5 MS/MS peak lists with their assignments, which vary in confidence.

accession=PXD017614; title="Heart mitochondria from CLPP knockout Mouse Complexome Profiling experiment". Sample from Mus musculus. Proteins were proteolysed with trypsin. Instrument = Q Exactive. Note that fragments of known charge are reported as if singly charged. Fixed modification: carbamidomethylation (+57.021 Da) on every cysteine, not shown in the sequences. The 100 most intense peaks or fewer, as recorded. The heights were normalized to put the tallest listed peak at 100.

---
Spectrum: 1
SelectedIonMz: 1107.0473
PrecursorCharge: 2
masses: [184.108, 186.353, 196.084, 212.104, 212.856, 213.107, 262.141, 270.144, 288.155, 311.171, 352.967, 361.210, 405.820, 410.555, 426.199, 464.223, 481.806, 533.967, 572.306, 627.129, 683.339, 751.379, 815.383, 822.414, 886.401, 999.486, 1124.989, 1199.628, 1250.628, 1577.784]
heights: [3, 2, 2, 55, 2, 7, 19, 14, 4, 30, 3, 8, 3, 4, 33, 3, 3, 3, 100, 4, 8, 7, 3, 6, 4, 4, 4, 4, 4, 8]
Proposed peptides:
- SSLATM(ox)AHAQSLVEAQPNVDK (fairly high, 90%)
Modified residues: oxidation on M6
Chemical formula: C92H153N27O34S
Precursor error: +0.3 ppm
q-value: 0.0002
Protein: 2-oxoglutarate dehydrogenase complex component E1 (Ogdh, Q60597)
Order taken from the database: S1-L3, A4-H8, S11-Q16, P17-N18, D20-K21
Fragment assignments: internal-PN-CO (184.11); internal-PN (212.10); internal-PN M+1 (213.11); y(2) (262.14); b(3)-H2O (270.14); b(3) (288.16); internal-PNV (311.17); y(3) (361.21); internal-EAQP (426.20); y(5) (572.31); y(6)-NH3 (683.34); b(8)-CH4SO (751.38); b(8) (815.38); b(9)-CH4SO (822.41); b(9) (886.40); y(11) (1199.63)

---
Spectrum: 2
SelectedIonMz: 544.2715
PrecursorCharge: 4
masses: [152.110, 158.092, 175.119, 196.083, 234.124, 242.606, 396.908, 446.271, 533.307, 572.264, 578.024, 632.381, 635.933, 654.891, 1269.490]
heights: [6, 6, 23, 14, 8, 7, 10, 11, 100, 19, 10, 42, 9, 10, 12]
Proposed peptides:
- NFHFVHSSADVDSVVSGTLR (low, 60%)
- something else (low, 40%)
Fragment assignments: y(1)-NH3 (158.09); y(1) (175.12); a(2) (234.12); y(4) (446.27); y(5) (533.31); y(6) (632.38)

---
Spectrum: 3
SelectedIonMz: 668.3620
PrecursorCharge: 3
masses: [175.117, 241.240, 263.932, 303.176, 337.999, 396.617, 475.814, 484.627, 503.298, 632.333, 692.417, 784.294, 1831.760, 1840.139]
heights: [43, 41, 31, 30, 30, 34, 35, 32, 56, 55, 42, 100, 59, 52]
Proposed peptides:
- IGAIHTVVFAGFSAESLAGR (fairly high, 90%)
Modified residues: none
Chemical formula: C91H143N25O26
Precursor error: +0.3 ppm
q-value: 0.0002
Protein: Acetyl-coenzyme A synthetase 2-like, mitochondrial (Acss1, Q99NB1)
Order taken from the database: I1-V7, V8-A14, S16-L17, A18-G19
Fragment assignments: y(1) (175.12); y(3) (303.18); y(5) (503.30); y(6) (632.33); b(7) (692.42)

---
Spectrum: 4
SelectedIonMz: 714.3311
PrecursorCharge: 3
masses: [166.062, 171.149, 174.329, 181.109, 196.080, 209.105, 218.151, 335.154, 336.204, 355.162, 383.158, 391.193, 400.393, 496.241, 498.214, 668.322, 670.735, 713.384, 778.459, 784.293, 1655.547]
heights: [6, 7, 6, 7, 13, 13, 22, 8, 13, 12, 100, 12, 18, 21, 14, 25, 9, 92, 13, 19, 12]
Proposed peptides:
- VVHAFDM(ox)EDLGDKAVYCR (low, 60%)
- something else (low, 40%)
Fragment assignments: a(2) (171.15); y(2) (335.15); b(3) (336.20); y(3) (498.21); y(5) (668.32)

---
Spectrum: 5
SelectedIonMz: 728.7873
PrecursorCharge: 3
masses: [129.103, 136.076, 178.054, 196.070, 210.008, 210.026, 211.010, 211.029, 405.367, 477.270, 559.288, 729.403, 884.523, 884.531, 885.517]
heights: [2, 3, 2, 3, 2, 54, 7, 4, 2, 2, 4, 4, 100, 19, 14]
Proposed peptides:
- KKTHKPLVLIINNFHLIR (low, 60%)
- something else (low, 40%)
Fragment assignments: b(2)++ (129.10)